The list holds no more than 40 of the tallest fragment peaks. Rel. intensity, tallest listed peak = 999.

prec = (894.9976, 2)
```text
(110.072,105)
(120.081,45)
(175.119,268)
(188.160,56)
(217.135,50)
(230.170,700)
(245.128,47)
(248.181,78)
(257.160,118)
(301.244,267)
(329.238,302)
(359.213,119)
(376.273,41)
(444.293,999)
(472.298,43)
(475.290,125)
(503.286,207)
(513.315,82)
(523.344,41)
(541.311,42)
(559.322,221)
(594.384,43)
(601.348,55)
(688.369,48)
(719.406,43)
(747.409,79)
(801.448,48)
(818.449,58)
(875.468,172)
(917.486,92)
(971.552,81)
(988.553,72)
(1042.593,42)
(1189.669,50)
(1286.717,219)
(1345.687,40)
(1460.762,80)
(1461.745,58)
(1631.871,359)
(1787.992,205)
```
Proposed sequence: (+229.16)-VC(+71.04)PFAGILEN(+0.98)GIVR (very strong, 99%)
Modifications: a TMT 6/10/11-plex tag on the N-terminus, propionamide on C2 and deamidation on N10
Calculated mass: 1787.9807 Da
Explained intensity: 74%
Bond coverage: 11 of 13
Neutral mass: 1787.981 Da
Order not fixed by the main ion series: G11-V13
Peak labels:
y4+: 444.293
cleaved tag: 230.170
b1+: 329.238
y1+: 175.119
a1+: 301.244
y5+: 559.322
y12+: 1286.717
b2+: 503.286
b6+: 875.468
a2+: 475.290
y2-NH3+: 257.160
y9+: 971.552
y13+: 1460.762
b4+: 747.409
b7+: 988.553
b5+: 818.449
int PF-CO: 217.135
y11+: 1189.669
y7+: 801.448
y6+: 688.369
int PF: 245.128
imm F: 120.081
y10+: 1042.593

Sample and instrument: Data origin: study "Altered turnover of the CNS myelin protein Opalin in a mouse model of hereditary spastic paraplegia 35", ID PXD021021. The sample analysed here came from Mus musculus. Sample conditions: material: brain myelin; mixed conditions: wild type and FA2H knockout at 6, 13 and 17 months. Protein cleavage by trypsin. Spectra were acquired on LTQ Orbitrap Velos. Fragment peaks have been charge-reduced to 1+ wherever their charge could be determined.